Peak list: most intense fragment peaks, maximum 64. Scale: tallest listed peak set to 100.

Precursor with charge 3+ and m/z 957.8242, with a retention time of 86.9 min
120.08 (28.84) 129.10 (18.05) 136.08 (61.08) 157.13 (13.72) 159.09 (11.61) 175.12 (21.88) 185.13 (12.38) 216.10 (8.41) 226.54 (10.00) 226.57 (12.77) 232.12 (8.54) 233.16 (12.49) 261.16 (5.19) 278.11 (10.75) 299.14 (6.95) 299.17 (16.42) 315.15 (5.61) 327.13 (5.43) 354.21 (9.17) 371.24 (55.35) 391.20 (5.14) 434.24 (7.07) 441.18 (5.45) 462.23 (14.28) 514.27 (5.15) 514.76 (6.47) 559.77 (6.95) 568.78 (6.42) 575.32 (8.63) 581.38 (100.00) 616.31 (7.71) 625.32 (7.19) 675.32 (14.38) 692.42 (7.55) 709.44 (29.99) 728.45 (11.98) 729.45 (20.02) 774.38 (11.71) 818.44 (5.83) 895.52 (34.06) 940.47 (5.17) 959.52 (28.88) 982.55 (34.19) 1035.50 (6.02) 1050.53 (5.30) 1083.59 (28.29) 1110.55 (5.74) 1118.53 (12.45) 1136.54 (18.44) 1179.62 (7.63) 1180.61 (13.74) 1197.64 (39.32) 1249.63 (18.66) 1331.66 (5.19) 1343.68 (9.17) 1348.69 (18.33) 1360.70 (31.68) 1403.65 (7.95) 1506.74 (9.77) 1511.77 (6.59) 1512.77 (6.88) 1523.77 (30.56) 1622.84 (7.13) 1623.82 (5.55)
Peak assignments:
* 581.38 = y5
* 136.08 = imm(Y)
* 371.24 = y3
* 1197.64 = y10
* 982.55 = y8
* 895.52 = y7
* 1360.70 = y11
* 1523.77 = y12
* 709.44 = y6
* 1083.59 = y9
* 175.12 = y1
* 1249.63 = b11
* 1136.54 = b10
* 1348.69 = b12
* 299.17 = b3
* 462.23 = b4
* 1180.61 = y10-NH3
* 157.13 = a2
* 1118.53 = b10-H2O
* 185.13 = b2
* 159.09 = imm(W)
* 278.11 = NY internal
* 1506.74 = y12-NH3
* 354.21 = y3-NH3
* 1343.68 = y11-NH3
* 575.32 = b5
* 216.10 = NT internal
* 616.31 = b11-H2O 2+
* 1179.62 = y10-H2O
* 625.32 = b11 2+
* 1622.84 = y13
* 434.24 = a4
* 299.14 = YY-CO internal
* 559.77 = b10-H2O 2+
* 1512.77 = b13 isotope
* 1511.77 = b13
* 568.78 = b10 2+
* 1035.50 = b9
* 818.44 = b7
* 315.15 = WQ internal
* 441.18 = YYN internal
* 327.13 = YY internal
* 1331.66 = b12-NH3
* 391.20 = LNY internal
Proposed peptides:
- ALNYLKDGC[Carbamidomethyl]TLVYYNTSWQPLPVR (high)
PTMs: carbamidomethylation on C9 | Molecular formula: C132H199N33O37S | Monoisotopic mass: 2870.4425 Da | Mass error: +2.9 ppm | Matched intensity: 77% | Bond coverage: 18 of 23 | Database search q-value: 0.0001 | Protein: 2-oxoacid:ferredoxin oxidoreductase, gamma subunit (Ferpe_0302, H9UAA0) | Residues: 82-105 | Residues whose order the peaks leave open: A1-L2, K6-D7, G8-C9, P20-L21, P22-V23

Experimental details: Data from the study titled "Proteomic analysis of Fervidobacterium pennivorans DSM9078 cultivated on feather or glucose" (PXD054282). The sample material stems from Fervidobacterium pennivorans DSM 9078. Sample details: strain: DSM 9078; genome: CP003260. Protease: trypsin. The instrument was Orbitrap Exploris 480.